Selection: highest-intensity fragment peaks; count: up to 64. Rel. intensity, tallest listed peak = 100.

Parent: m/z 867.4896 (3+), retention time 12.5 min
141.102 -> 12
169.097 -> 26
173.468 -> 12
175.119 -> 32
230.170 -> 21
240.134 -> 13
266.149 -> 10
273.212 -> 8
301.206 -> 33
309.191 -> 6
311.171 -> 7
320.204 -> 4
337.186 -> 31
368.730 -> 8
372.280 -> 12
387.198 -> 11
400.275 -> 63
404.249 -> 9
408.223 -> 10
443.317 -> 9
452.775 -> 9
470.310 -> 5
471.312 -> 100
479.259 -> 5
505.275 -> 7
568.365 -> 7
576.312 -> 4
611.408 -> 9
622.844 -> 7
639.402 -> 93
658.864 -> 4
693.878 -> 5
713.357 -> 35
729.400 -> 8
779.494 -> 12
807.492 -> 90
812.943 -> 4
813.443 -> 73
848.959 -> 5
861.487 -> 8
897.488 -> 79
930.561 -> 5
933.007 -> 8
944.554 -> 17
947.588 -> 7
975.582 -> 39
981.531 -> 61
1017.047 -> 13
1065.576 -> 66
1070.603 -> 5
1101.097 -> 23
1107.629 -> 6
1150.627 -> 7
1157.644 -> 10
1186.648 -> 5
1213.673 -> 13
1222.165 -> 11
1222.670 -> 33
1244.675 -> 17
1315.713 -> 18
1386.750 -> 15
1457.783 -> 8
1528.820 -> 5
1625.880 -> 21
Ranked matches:
#1 (+229.16)-AVAPAPAPAPAAAASSK(+229.16)PTQPDR	0.99
Modified residues: a TMT 6/10/11-plex tag on the N-terminus and a TMT 6/10/11-plex tag on K17
Formula: C109[13C]8H192N30[15N]2O34
Monoisotopic mass: 2599.4488 Da
Explained intensity: 91%
Protein match: Nuclear segregation protein (Bfr1)-like protein (CTHT_0030150, G0S3P7)
Location: 6-28
Protein's organism: Chaetomium thermophilum
Measured neutral mass: 2599.447 Da
Peptide ends: one end was not made by the enzyme
Stretches of unproven order: S16-K17, P18-Q20, P21-D22
Assignments:
int AP-CO	141.10
int AP	169.10
y1+	175.12
cleaved tag	230.17
int APA	240.13
int PAP	266.15
a1+	273.21
b1+	301.21
int APAA	311.17
int APAP	337.19
a2+	372.28
y3+	387.20
b2+	400.28
int PAPAA	408.22
a3+	443.32
b3+	471.31
int PAPAAA	479.26
int PAPAPA	505.28
b4+	568.37
a5+	611.41
y9++	622.84
b5+	639.40
y11++	693.88
y6+	713.36
y12++	729.40
a7+	779.49
b7+	807.49
y14++	813.44
y15++	848.96
precursor-H2O+++	861.49
y16++	897.49
y17++	933.01
b17++	944.55
a9+	947.59
b9+	975.58
y18++	981.53
y19++	1017.05
y20++	1065.58
y21++	1101.10
b20++	1107.63
y22++	1150.63
y8+	1157.64
b22++	1213.67
y9+	1244.68
y10+	1315.71
y11+	1386.75
y12+	1457.78
y13+	1528.82
y14+	1625.88

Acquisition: The sample under study is from Thermochaetoides thermophila. The sample: strain: CGMCC 3.17990; material: mycelium; medium: CCM medium; time: 3 days growth; temperature: 30, 50 and 55 °C mixed in one TMT set; fraction: 13. Proteins were subjected to digestion with trypsin. The spectra come from Q Exactive Plus, and fragmentation was by HCD.